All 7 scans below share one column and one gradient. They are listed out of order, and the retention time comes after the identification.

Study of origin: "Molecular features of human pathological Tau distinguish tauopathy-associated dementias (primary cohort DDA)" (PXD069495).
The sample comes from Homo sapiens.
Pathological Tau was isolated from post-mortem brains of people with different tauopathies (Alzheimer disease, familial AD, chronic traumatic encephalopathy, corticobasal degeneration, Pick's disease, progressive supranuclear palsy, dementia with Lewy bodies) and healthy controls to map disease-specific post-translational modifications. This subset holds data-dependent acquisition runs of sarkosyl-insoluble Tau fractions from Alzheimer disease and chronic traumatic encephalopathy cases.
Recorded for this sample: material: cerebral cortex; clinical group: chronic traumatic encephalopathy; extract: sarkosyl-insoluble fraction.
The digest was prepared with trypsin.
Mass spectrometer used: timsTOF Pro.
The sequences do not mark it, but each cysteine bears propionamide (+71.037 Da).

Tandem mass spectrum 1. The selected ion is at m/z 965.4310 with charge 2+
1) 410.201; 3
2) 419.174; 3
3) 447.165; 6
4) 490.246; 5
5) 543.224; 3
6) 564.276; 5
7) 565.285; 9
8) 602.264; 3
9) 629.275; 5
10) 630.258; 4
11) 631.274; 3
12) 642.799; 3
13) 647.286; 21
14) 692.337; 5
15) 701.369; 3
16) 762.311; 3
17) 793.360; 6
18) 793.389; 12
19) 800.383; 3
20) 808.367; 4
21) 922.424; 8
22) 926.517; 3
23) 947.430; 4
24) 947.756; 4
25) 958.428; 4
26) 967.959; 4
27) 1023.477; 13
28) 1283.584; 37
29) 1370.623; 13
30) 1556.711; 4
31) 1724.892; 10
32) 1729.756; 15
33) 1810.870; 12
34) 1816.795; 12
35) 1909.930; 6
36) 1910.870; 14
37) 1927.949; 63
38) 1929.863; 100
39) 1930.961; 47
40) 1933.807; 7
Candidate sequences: {"LSCGQSPYTETTTWER": "99%"}
Ion assignments: 447.165 -> int(SCGQ); 490.246 -> y3; 543.224 -> b5-NH3; 629.275 -> b6-H2O; 630.258 -> b6-NH3; 647.286 -> b6; 692.337 -> y5; 793.389 -> y6; 922.424 -> y7; 1023.477 -> y8; 1283.584 -> y10; 1370.623 -> y11; 1729.756 -> y14; 1816.795 -> y15; 1929.863 -> parent
tR = 47.9 min

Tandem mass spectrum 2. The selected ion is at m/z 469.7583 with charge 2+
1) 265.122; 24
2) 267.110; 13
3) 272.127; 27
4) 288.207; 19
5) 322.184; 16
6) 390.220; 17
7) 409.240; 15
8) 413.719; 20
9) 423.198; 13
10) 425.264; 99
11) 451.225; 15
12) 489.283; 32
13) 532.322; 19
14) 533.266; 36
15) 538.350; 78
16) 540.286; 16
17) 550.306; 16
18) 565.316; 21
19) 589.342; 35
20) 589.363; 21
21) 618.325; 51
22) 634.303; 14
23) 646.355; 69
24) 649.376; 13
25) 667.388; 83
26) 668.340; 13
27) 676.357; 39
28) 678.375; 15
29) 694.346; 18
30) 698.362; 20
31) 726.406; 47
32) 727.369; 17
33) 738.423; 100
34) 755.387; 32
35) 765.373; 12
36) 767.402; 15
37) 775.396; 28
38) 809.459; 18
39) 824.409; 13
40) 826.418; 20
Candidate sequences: {"EAAEIHLR": "99%"}
Ion assignments: 272.127 -> b3; 288.207 -> y2; 425.264 -> y3; 538.350 -> y4; 649.376 -> y5-H2O; 667.388 -> y5; 738.423 -> y6; 809.459 -> y7
tR = 18.7 min

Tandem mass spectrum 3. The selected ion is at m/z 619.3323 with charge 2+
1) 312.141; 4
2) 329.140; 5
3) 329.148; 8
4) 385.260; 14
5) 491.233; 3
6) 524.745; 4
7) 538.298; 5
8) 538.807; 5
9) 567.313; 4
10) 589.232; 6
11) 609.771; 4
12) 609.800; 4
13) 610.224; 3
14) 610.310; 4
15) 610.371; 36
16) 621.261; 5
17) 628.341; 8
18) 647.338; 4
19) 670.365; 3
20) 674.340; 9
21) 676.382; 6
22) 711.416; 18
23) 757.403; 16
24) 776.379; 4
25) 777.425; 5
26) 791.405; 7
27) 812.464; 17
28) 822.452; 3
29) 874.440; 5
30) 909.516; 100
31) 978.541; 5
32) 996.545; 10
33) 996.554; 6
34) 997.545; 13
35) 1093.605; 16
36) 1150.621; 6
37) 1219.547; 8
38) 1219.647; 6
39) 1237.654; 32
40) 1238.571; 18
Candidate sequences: {"SGPSPTTPQPLR": "99%"}
Ion assignments: 329.148 -> b4; 385.260 -> y3; 538.298 -> y10-H2O++; 610.371 -> y5; 711.416 -> y6; 812.464 -> y7; 909.516 -> y8; 978.541 -> y9-H2O; 996.545 -> y9; 997.545 -> y9 isotope; 1093.605 -> y10; 1150.621 -> y11; 1237.654 -> parent
tR = 29.0 min

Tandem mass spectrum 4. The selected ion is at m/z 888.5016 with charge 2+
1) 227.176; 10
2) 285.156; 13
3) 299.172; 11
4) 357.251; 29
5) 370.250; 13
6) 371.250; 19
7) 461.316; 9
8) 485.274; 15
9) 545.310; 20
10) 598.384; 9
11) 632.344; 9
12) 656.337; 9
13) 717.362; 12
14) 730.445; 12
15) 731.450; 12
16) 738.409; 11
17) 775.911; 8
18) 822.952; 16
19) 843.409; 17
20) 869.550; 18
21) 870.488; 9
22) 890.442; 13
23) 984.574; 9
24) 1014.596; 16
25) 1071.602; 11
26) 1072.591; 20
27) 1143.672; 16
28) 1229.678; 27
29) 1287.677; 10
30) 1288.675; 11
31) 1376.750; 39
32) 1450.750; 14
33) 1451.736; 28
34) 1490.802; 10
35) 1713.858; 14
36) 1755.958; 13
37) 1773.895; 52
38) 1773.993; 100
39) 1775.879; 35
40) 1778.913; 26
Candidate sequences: {"LLVYDTSDGTLLQPLK": "99%"}
Ion assignments: 227.176 -> b2; 357.251 -> y3; 598.384 -> y5; 717.362 -> y13-NH3++; 822.952 -> y15-H2O++; 869.550 -> y8; 984.574 -> y9; 1071.602 -> y10; 1287.677 -> y12; 1288.675 -> y12 isotope; 1450.750 -> y13
tR = 81.3 min

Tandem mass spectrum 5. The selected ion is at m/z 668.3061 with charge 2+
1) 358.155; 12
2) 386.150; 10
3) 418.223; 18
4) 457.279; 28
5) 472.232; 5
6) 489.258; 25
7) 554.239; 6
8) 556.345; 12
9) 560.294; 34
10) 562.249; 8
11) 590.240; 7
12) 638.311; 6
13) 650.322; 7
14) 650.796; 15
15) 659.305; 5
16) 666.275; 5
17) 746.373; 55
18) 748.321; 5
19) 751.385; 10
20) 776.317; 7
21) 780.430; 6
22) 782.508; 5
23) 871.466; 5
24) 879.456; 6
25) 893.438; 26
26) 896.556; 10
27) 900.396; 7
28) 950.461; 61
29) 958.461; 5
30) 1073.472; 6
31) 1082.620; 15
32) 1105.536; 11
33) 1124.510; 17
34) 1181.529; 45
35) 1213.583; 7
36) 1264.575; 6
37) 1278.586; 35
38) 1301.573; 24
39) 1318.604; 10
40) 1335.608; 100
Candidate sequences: {"GPGCGFWAAGWR": "99%"}
Ion assignments: 358.155 -> a4; 386.150 -> b4; 418.223 -> y3; 472.232 -> y4-NH3; 489.258 -> y4; 554.239 -> y9-NH3++; 560.294 -> y5; 590.240 -> b6; 659.305 -> parent-H2O++; 746.373 -> y6; 748.321 -> a7; 776.317 -> b7; 893.438 -> y7; 950.461 -> y8; 1124.510 -> y9; 1181.529 -> y10; 1278.586 -> y11; 1335.608 -> parent
tR = 65.6 min

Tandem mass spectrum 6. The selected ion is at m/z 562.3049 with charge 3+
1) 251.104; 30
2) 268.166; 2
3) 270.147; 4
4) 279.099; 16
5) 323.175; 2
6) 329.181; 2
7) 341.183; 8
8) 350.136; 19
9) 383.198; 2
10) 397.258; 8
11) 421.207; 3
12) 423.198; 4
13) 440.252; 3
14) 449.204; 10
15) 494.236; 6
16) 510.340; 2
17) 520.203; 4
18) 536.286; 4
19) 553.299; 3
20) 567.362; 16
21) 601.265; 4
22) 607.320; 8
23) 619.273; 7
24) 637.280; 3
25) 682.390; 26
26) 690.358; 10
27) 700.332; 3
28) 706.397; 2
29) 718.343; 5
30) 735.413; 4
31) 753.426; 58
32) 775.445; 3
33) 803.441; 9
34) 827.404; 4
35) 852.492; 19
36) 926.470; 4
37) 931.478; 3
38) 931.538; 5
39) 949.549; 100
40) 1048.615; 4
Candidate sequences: {"DYAVSTVPVADGLHLK": "99%"}
Ion assignments: 251.104 -> a2; 268.166 -> int(PVA); 279.099 -> b2; 350.136 -> b3; 397.258 -> y3; 421.207 -> a4; 423.198 -> int(DGLH); 449.204 -> b4; 510.340 -> y4; 553.299 -> int(PVADGL); 567.362 -> y5; 619.273 -> b6-H2O; 637.280 -> b6; 682.390 -> y6; 718.343 -> b7-H2O; 735.413 -> y7-H2O; 753.426 -> y7; 852.492 -> y8; 931.538 -> y9-H2O; 949.549 -> y9; 1048.615 -> y10
tR = 63.4 min

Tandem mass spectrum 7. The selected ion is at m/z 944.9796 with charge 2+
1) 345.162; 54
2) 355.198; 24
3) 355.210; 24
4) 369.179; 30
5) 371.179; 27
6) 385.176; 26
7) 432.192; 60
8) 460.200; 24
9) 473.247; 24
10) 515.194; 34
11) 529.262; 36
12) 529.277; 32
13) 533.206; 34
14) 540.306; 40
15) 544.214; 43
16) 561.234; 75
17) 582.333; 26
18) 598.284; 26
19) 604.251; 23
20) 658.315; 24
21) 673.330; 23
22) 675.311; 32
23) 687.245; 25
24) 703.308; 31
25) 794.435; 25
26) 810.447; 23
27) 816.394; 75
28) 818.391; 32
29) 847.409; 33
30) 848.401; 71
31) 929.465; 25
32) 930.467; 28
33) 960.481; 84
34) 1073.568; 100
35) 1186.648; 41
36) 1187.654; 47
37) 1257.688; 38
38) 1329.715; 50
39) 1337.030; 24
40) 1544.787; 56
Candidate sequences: {"CAVSEAAIILNSCVEPK": "99%"}
Ion assignments: 345.162 -> b3; 355.198 -> y3-H2O; 432.192 -> b4; 561.234 -> b5; 675.311 -> a7; 703.308 -> b7; 816.394 -> b8; 847.409 -> y7; 929.465 -> b9; 930.467 -> b9 isotope; 960.481 -> y8; 1073.568 -> y9; 1186.648 -> y10; 1187.654 -> y10 isotope; 1257.688 -> y11; 1544.787 -> y14
tR = 70.8 min